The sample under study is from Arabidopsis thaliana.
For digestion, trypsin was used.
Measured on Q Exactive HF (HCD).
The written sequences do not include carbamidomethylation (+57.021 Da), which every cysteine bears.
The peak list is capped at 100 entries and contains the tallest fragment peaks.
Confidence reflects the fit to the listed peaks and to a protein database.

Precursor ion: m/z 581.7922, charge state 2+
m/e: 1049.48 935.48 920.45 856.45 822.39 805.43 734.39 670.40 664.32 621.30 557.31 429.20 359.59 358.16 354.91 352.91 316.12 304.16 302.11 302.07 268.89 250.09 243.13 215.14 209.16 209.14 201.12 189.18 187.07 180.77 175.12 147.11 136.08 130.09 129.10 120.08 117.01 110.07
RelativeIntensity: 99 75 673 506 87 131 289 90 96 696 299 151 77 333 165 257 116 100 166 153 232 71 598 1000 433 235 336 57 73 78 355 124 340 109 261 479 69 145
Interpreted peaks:
175.12 y1 +R
304.16 y2 +E
621.30 y5 +GM[+15.9949]L
734.39 y6 +L
805.43 y7 +A
920.45 y8 +D
1049.48 y9 +E
243.13 b2 +LE
358.16 b3 +D
429.20 b4 +A
557.31 y5-CH4SO
856.45 y8-CH4SO
215.14 a2
187.07 internal-DA
Sequences that fit:
1. LEDALGM[+15.9949]LER, 99%
Modified residues: oxidation on M7
Theoretical neutral mass: 1161.5700 Da
Intensity explained: 56%
Residues the ladder does not order: G6-L8